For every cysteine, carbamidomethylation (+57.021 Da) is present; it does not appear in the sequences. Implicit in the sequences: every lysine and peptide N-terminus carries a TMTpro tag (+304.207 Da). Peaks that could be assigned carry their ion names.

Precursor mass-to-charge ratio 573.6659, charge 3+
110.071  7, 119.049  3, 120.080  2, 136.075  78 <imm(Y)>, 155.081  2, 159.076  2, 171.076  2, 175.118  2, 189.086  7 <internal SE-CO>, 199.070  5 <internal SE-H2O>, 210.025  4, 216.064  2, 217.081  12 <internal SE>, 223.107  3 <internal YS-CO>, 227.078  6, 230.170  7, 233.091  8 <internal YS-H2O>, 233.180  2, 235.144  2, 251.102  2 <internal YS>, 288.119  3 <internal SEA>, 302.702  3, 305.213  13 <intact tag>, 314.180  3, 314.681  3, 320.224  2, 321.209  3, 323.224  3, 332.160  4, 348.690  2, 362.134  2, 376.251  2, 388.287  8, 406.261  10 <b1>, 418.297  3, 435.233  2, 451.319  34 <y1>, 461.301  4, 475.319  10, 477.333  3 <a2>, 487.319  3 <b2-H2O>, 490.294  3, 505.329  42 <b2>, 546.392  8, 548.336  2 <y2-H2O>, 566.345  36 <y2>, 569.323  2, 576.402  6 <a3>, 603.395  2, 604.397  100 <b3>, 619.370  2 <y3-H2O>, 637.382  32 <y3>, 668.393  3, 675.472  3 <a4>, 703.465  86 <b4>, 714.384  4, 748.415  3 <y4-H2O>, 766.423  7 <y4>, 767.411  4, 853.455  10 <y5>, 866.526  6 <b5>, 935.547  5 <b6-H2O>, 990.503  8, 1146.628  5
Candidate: TVVVYSEADK, 0.99
Elemental formula: C65[13C]14H129N13[15N]4O24
Calculated mass: 1717.9747 Da
Error: +0.7 ppm
Explained intensity: 79%
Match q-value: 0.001
Precursor neutral mass: 1717.976 Da

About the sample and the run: Protease used: trypsin. Analysis was carried out on Orbitrap Exploris 480. The software merged each recognised isotope cluster into one peak at charge 1.